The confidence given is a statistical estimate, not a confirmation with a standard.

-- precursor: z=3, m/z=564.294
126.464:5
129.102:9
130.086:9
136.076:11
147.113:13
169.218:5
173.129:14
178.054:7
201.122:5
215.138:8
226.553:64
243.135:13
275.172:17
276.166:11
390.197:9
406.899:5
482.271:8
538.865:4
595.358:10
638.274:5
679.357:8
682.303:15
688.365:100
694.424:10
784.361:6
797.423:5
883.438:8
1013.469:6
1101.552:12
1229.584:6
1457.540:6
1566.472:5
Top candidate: LSDPRVELVYEDGAK
How sure: near certain
Competing matches: none
Mods: none; Formula: C74H119N19O26; Theoretical neutral mass: 1689.8574 Da; Intensity explained: 63%; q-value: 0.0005; Measured neutral mass: 1689.860 Da; Residues the ladder does not order: L1-S2, P4-E7, L8-V9, Y10-E11, G13-A14
Peak labels: y1-H2O at 129.102, y1-NH3 at 130.086, immonium Y at 136.076, y1 at 147.113, a2 at 173.129, b2 at 201.122, internal EL-CO at 215.138, internal EL at 243.135, y3 at 275.172, y4 at 390.197, internal PRVE at 482.271, internal PRVEL at 595.358, y12-H2O²⁺ at 679.357, y6 at 682.303, y12²⁺ at 688.365, internal PRVELV at 694.424, b7 at 797.423

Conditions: In terms of species, the sample is from Fervidobacterium gondwanense DSM 13020. Sample conditions: strain: DSM 13020; genome: CP126501. Protease used: trypsin. MS/MS acquired on Orbitrap Exploris 480.